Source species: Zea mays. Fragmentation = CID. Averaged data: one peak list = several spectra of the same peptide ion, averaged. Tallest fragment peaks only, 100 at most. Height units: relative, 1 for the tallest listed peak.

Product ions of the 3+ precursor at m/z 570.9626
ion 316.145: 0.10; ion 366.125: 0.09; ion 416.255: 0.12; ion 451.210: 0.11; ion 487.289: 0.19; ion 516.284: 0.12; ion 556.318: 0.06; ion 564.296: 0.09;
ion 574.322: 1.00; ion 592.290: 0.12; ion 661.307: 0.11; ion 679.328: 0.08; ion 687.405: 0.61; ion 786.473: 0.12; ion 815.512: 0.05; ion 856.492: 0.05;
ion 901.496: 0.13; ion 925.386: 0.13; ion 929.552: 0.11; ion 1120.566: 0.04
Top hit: LSDYISMDVLSAIQR, 99%
Modified residues: none
Molecular formula: C74H123N19O25S
Calculated monoisotopic mass: 1709.8658 Da
Share of listed intensity explained: 84%
Assigned peaks: {"416.255": "y3", "487.289": "y4", "574.322": "y5", "687.405": "y6", "786.473": "y7", "901.496": "y8", "316.145": "b3", "592.290": "b5", "925.386": "b8", "556.318": "y5-H2O", "661.307": "b6-H2O", "564.296": "a5", "366.125": "int. SDY"}